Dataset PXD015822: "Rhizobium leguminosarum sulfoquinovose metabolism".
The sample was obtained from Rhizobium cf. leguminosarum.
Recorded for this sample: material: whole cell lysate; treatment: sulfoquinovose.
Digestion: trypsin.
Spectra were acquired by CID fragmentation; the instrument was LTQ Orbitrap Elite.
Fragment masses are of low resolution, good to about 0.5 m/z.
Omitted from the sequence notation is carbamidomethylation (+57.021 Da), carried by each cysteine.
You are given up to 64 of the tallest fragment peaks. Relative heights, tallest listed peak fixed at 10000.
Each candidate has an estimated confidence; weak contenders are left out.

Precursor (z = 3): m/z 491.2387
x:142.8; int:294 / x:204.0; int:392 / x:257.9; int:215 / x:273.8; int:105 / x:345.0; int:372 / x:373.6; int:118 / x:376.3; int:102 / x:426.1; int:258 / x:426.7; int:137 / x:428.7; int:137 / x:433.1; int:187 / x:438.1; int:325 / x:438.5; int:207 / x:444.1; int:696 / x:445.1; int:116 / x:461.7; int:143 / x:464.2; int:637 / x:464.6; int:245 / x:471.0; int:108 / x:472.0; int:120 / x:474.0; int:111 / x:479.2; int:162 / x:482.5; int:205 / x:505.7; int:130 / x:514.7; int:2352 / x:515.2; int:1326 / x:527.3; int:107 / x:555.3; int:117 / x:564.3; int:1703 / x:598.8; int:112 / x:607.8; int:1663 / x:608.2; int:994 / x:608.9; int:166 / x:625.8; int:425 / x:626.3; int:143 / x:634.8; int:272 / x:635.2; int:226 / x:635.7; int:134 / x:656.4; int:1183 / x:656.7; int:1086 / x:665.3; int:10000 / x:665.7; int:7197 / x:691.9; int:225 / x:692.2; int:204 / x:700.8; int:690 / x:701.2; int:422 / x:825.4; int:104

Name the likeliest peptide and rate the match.
- AADSVTAHVETADGK - 99%

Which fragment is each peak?
y(2) at 204.0, y(9)^2 at 464.2, y(10)^2 at 514.7, y(11)^2 at 564.3, y(12)^2 at 607.8, y(13)^2 at 665.3, y(14)^2 at 700.8, b(2) at 142.8, b(3) at 257.9, b(4) at 345.0, b(5) at 444.1, b(13)^2 at 634.8, y(13)-H2O^2 at 656.4, y(14)-H2O^2 at 691.9, b(5)-H2O at 426.1, b(13)-H2O^2 at 625.8, b(5) M+1 at 445.1